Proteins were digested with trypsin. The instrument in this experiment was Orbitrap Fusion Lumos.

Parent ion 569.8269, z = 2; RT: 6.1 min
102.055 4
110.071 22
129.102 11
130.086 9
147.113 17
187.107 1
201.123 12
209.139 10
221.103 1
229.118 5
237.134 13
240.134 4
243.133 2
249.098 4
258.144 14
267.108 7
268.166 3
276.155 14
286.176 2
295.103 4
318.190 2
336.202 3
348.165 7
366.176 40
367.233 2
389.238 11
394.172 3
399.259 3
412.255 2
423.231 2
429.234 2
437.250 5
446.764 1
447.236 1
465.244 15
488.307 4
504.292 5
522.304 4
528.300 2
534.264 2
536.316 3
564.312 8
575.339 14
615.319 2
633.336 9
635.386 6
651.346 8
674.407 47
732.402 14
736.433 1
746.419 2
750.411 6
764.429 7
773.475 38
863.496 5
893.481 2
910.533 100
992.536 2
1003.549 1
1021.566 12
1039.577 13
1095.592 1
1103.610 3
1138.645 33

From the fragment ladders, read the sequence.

For the precursor at m/z 569.8269 in charge state 2+, the neutral mass is 1137.639 Da.

The y ladder begins at 19.018 (water plus a proton) and is read from the C-terminus:
y1 147.113: +128.095 = K
y2 276.155: +129.042 = E
y3 389.238: +113.083 = L/I
y4 488.307: +99.069 = V
y5 575.339: +87.032 = S
y6 674.407: +99.068 = V
y7 773.475: +99.068 = V
y8 910.533: +137.058 = H
y9 1039.577: +129.044 = E
Beyond the last y ion, up to the whole peptide (MH+): 99.07 = V

The b series is read from the N-terminus and starts from a proton (1.007):
b2 229.118: +228.111 = a gap, perhaps D + L/I, or E + V, or M + P
b3 366.176: +137.058 = H
b4 465.244: +99.068 = V
b5 564.312: +99.068 = V
b6 651.346: +87.034 = S
b7 750.411: +99.065 = V
b8 863.496: +113.085 = L/I
b9 992.536: +129.040 = E
Mass difference, last b ion to MH+ minus H2O: 128.10 = K

So the match is VEHVVSVLEK, and its mass works out to 1137.639 Da. The ladders do not distinguish L from I.

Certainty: secure, 99%
Peak assignments:
102.055: imm E
110.071: imm H
129.102: y(1)-18
130.086: y(1)-17
147.113: y(1)
187.107: int(VS)
201.123: a(2)
209.139: int(HV-28)
229.118: b(2)
237.134: int(HV)
243.133: int(LE)
249.098: int(EH-18)
258.144: y(2)-18
267.108: int(EH)
268.166: int(VVS-18)
276.155: y(2)
286.176: int(VVS)
336.202: int(HVV)
348.165: b(3)-18
366.176: b(3)
389.238: y(3)
399.259: int(VSVL)
423.231: int(HVVS)
429.234: int(SVLE)
437.250: a(4)
446.764: y(8)-18^2+
447.236: b(4)-18
465.244: b(4)
488.307: y(4)
536.316: a(5)
564.312: b(5)
575.339: y(5)
633.336: b(6)-18
651.346: b(6)
674.407: y(6)
732.402: b(7)-18
750.411: b(7)
773.475: y(7)
863.496: b(8)
910.533: y(8)
992.536: b(9)
1021.566: y(9)-18
1039.577: y(9)
1138.645: parent